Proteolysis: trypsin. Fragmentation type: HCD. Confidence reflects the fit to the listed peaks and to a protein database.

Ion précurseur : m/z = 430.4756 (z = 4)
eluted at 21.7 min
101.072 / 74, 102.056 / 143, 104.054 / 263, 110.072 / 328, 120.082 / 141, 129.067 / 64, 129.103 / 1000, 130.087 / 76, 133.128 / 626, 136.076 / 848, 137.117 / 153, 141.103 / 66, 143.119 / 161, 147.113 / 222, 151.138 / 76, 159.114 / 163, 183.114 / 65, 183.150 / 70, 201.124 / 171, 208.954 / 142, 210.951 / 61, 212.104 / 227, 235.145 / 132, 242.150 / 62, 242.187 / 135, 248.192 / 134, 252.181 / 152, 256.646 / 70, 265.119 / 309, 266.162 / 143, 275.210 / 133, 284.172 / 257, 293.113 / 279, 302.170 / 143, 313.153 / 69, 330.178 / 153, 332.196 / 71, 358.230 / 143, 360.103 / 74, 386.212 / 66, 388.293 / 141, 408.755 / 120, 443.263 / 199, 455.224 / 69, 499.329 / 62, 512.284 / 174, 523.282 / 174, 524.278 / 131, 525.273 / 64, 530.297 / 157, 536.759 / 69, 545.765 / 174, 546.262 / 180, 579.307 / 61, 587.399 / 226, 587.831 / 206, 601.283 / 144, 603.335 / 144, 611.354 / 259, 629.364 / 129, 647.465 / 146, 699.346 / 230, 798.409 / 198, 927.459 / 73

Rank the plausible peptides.
1) KSNISVYEVDGKDHK | very strong

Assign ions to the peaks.
imm(E) = 102.056, imm(H) = 110.072, y1-H2O = 129.103, y1-NH3 = 130.087, imm(Y) = 136.076, y1 = 147.113, b5-H2O^2+ = 256.646, y2-H2O = 266.162, y2 = 284.172, b3-NH3 = 313.153, b3 = 330.178, b4 = 443.263, y8-H2O^2+ = 455.224, b5-H2O = 512.284, b5 = 530.297, y9-H2O^2+ = 536.759, y9^2+ = 545.765, y9^2+ isotope = 546.262, b6-H2O = 611.354, b6 = 629.364, y6 = 699.346, y7 = 798.409, y8 = 927.459